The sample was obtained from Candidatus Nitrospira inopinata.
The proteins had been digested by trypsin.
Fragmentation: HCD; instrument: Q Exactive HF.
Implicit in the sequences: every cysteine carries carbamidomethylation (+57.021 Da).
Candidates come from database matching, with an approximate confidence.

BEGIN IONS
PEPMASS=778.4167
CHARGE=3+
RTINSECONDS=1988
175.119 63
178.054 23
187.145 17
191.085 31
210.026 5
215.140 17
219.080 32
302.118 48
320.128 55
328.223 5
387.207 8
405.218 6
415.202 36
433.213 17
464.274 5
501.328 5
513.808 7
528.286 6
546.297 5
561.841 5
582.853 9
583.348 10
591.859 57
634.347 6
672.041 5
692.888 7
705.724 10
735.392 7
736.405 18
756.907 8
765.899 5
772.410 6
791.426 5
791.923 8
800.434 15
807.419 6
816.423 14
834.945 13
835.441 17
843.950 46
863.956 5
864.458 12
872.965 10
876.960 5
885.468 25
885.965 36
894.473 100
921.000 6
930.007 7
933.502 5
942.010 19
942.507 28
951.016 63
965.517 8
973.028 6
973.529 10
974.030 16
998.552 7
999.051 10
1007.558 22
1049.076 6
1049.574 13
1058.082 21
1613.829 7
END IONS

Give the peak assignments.
y1 +R = 175.119, y4 +GIR = 501.328, y8++ = 464.274, y10++ +VR = 591.859, y12++ +SD = 692.888, y13++ +S = 736.405, y14++ +Q = 800.434, y15++ +S = 843.950, y16++ +T = 894.473, y17++ +L = 951.016, y18++ +L = 1007.558, y18+++ = 672.041, y19++ +T = 1058.082, y19+++ = 705.724, b2 +SM = 219.080, b3 +T = 320.128, b4 +L = 433.213, b5 +L = 546.297, y10-H2O++ = 582.853, y10-NH3++ = 583.348, y14-H2O++ = 791.426, y14-NH3++ = 791.923, y15-H2O++ = 834.945, y15-NH3++ = 835.441, y16-H2O++ = 885.468, y16-NH3++ = 885.965, y17-H2O++ = 942.010, y17-NH3++ = 942.507, y18-H2O++ = 998.552, y18-NH3++ = 999.051, y19-H2O++ = 1049.076, y19-NH3++ = 1049.574, b3-H2O = 302.118, b4-H2O = 415.202, b5-H2O = 528.286, a2 = 191.085, a4 = 405.218, precursor-H2O+++ = 772.410, TL-CO internal = 187.145, TL internal = 215.140, TLL internal = 328.223

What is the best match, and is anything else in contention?
1) SMTLLTSQSSDVRPLSEGIRR: 0.99